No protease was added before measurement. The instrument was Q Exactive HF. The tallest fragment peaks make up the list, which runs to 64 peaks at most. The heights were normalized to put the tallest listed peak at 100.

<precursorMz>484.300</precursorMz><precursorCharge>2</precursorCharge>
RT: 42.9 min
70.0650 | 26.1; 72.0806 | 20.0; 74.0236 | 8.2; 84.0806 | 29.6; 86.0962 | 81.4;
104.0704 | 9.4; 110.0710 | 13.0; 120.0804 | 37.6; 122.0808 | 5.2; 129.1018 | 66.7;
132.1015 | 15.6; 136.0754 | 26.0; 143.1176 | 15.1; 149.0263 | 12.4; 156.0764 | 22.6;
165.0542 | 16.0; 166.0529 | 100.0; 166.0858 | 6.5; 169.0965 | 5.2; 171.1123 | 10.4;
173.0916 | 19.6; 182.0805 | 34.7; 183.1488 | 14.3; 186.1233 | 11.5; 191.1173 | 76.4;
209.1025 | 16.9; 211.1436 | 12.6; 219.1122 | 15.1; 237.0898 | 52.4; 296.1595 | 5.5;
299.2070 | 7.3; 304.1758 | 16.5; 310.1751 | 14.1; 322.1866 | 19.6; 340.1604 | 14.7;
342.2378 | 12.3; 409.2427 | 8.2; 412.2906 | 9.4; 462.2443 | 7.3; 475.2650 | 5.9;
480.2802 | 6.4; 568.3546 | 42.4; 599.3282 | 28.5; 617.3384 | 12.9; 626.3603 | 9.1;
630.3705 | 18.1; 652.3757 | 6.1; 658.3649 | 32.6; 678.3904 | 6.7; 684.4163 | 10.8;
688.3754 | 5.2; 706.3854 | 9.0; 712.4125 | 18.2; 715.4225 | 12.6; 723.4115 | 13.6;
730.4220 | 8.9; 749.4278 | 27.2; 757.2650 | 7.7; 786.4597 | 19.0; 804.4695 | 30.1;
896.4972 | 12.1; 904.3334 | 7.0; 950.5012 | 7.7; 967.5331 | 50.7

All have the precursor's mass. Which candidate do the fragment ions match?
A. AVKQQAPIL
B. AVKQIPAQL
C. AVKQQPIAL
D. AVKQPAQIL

A, sequence AVKQQAPIL. Match counts for b and y ions: 6 for A, 3 for B, 4 for C and 4 for D.

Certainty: good
Fragment matches: 70.0650 = imm. P | 72.0806 = imm. V | 84.0806 = imm. K-NH3 | 86.0962 = imm. L/I | 132.1015 = y1 | 143.1176 = a2 | 171.1123 = b2 | 299.2070 = b3 | 342.2378 = y3 | 626.3603 = b6 | 706.3854 = b7-NH3 | 723.4115 = b7